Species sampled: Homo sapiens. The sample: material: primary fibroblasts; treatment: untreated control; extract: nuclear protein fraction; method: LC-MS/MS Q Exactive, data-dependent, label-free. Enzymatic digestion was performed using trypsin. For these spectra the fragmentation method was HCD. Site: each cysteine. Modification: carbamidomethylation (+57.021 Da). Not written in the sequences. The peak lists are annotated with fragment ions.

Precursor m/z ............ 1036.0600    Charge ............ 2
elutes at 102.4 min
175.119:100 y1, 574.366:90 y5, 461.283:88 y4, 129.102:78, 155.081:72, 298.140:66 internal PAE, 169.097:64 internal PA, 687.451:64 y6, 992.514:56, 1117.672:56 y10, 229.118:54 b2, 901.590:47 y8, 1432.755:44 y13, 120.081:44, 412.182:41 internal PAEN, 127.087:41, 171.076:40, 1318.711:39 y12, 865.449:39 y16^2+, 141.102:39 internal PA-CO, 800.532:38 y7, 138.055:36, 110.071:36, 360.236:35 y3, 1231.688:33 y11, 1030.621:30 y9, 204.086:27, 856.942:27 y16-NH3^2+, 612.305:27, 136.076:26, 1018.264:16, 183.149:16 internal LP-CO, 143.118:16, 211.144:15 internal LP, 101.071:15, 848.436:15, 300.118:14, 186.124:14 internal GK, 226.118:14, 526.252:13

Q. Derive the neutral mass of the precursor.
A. Applying (m/z − 1.00728) × 2 yields 2070.105 Da.

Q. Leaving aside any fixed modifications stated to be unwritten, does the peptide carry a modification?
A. No, nothing to report.

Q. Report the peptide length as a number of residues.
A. Residue count: 19.

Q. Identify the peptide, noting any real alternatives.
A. IDLPAENSNSETIIITGKR, probability 0.99

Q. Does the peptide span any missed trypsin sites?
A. Yes: after K18 (1 in all).